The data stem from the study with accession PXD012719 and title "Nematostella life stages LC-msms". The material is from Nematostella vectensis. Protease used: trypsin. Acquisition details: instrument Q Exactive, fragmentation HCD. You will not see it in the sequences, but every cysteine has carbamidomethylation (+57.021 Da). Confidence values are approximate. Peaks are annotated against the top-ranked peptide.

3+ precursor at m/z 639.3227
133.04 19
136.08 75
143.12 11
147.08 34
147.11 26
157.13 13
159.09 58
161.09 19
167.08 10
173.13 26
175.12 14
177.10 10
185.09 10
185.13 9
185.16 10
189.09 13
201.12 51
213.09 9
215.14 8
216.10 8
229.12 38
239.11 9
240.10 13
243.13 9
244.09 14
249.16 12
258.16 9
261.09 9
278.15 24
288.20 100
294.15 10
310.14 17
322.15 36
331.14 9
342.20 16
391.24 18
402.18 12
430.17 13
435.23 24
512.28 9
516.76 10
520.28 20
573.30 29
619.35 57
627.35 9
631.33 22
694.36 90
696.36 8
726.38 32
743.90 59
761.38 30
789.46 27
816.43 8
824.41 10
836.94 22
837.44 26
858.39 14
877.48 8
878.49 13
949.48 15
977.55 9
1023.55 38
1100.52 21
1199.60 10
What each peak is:
159.09	imm(W)
175.12	y1
216.10	a3
244.09	b3
288.20	y2
342.20	VLE internal
402.18	a4
430.17	b4
516.76	y9 2+
573.30	y10 2+
694.36	y12 2+
743.90	y13 2+
761.38	y7
836.94	y14 2+
837.44	y14 2+ M+1
858.39	y8-H2O
Peptide: GGEWVLEIRDPSSSDLR (prob. 99%)
Chemical formula: C82H130N24O29 | Calculated mass: 1914.9436 Da | Explained intensity: 36% | Bonds covered: 8 of 16 | Species: Nematostella vectensis | Order taken from the database: G1-E3, L6-E7, R9-D10, P11-D15